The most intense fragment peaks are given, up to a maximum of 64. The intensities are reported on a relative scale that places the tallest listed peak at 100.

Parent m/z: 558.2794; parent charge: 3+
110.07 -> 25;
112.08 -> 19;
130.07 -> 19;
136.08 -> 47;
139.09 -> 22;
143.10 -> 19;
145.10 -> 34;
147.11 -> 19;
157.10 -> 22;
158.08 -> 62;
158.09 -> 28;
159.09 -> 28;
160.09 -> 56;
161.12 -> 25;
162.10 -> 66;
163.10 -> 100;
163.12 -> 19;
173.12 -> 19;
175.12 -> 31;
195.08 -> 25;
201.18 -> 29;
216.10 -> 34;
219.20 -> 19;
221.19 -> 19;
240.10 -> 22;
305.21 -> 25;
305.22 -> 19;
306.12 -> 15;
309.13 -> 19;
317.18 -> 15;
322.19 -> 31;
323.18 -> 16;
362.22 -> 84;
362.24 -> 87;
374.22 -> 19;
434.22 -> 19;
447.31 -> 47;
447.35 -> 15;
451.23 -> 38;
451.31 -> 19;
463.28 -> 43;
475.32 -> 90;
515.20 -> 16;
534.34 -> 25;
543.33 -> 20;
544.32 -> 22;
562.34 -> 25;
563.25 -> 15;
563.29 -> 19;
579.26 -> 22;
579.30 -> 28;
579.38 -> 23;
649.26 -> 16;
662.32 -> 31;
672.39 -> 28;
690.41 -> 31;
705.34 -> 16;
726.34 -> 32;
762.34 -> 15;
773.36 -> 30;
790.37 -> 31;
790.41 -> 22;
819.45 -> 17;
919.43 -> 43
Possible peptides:
1. (+304.21)-GISQEQM(+15.99)QEFR - confident
Modified residues: an iTRAQ 8-plex tag on the N-terminus and oxidation on M7 | Theoretical neutral mass: 1671.8193 Da | Error: -1.8 ppm | Matched intensity: 30% | Bond coverage: 9 of 10 | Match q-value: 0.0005 | Species: Felis catus | Precursor neutral mass: 1671.816 Da
Annotated peaks: 475.32 b2, 362.24 b1, 447.31 a2, 919.43 y7-CH4SO, 451.23 y3, 726.34 y5, 690.41 b4, 175.12 y1, 322.19 y2, 662.32 y5-CH4SO, 158.09 y1-NH3, 672.39 b4-H2O, 562.34 b3, 305.21 intact tag, 819.45 b5

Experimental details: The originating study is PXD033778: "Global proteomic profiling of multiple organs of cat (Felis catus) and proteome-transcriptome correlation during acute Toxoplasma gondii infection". Species of origin: Felis catus. Sample details: time: 7 days post-infection. Proteins were cut into peptides with trypsin. Source instrument: TripleTOF 5600.